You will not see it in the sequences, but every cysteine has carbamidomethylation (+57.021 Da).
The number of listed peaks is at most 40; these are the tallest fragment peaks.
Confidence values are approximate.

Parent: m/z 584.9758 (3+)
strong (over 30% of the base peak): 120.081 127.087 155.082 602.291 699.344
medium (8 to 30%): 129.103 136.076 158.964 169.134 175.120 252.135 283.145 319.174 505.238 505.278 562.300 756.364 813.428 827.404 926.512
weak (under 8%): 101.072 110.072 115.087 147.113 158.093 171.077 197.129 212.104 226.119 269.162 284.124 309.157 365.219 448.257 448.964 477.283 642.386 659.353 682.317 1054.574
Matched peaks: 127.087 (a2), 155.082 (b2), 158.093 (y1-17), 169.134 (int. PV-28), 175.120 (y1), 197.129 (int. PV), 226.119 (int. AGP), 252.135 (b3), 284.124 (int. PGE), 309.157 (b4), 319.174 (y3), 365.219 (int. PPGL), 448.257 (int. PPGPV), 477.283 (a6), 505.238 (y5), 505.278 (b6), 562.300 (b7), 602.291 (y6), 659.353 (b8), 682.317 (y7-17), 699.344 (y7), 756.364 (y8), 813.428 (b10), 827.404 (y9), 926.512 (b11), 1054.574 (b13)
Candidate sequences:
  GPPGPVGPPGLAGPPGESGR | 0.99
PTMs: none
Theoretical neutral mass: 1751.8955 Da
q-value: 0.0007
From protein: Collagen type I alpha 1 chain (COL1A1, A0A9L0RB71)
Residues: 986-1005
Order not fixed by the main ion series: G1-P2, P5-V6, P9-G10, G16-E17, S18-G19

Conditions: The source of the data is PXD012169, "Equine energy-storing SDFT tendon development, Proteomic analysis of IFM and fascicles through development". Sample from Equus caballus. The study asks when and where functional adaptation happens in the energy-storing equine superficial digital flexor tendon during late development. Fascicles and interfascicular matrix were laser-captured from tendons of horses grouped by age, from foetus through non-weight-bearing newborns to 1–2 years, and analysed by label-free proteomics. Recorded for this sample: material: superficial digital flexor tendon interfascicular matrix. Cleaved with trypsin. Instrument | Q Exactive.